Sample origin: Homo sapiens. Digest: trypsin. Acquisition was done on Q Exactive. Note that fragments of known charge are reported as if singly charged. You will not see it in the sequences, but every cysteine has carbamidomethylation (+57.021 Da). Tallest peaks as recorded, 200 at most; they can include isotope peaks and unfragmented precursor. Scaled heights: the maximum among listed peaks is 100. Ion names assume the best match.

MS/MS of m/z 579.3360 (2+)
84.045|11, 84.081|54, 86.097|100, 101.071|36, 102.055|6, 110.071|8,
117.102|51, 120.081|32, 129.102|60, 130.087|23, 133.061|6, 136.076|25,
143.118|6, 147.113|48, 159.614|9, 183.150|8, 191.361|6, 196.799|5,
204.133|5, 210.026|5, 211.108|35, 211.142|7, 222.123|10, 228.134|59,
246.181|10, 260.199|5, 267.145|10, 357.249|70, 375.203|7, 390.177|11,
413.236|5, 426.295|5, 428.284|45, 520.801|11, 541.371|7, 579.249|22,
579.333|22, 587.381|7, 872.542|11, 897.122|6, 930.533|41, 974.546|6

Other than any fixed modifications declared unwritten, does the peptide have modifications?
None to report.

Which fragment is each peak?
immonium Q-NH3 (84.05), immonium K-NH3 (84.08), immonium L/I (86.10), immonium Q (101.07), immonium F (120.08), y1-H2O (129.10), y1-NH3 (130.09), y1 (147.11), PL-CO internal (183.15), b2-NH3 (211.11), PL internal (211.14), b2 (228.13), y2 (260.20), y3 (357.25), b3 (375.20), QFN internal (390.18), y4 (428.28), y5 (541.37), prec++ (579.33), y8 (930.53)

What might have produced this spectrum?
1. VQFNQIAPLK - confident, 99%

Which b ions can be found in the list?
b2 and b3.

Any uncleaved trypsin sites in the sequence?
No missed sites.

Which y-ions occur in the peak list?
y1, y2, y3, y4, y5 and y8.